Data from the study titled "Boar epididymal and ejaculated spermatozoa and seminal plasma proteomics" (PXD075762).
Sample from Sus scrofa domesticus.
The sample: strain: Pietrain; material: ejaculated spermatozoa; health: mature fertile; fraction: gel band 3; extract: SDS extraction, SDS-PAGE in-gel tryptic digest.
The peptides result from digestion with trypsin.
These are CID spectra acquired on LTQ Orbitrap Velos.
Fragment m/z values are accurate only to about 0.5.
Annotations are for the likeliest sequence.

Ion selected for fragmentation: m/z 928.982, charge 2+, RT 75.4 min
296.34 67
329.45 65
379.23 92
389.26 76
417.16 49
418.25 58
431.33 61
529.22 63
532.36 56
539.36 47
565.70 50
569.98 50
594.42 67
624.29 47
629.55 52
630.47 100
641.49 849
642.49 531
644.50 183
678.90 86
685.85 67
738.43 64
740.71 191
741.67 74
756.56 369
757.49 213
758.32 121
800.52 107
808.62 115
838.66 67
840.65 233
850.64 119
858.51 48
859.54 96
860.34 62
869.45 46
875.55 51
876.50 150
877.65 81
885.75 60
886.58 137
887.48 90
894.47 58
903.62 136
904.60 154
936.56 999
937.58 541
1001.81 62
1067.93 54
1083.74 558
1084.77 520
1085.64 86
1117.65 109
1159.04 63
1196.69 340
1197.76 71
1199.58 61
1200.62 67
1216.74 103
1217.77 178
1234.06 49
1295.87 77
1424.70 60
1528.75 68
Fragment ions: 329.45 is y3 | 641.49 is y6 | 740.71 is y7 | 936.56 is y9 | 1083.74 is y10 | 1196.69 is y11 | 1117.65 is b10 | 1216.74 is b11 | 1528.75 is b14 | 624.29 is y6-NH3 | 644.50 is b6-NH3 | 756.56 is b7-H2O | 903.62 is b8-H2O | 904.60 is b8-NH3 | 1199.58 is b11-NH3 | 1295.87 is b12-H2O | 741.67 is y7 13C | 937.58 is y9 13C | 1197.76 is y11 13C
Best hit: GW(diox)NTGLLFPVVPSQGPR (doubtful, 35%)
Precursor neutral mass: 1855.949 Da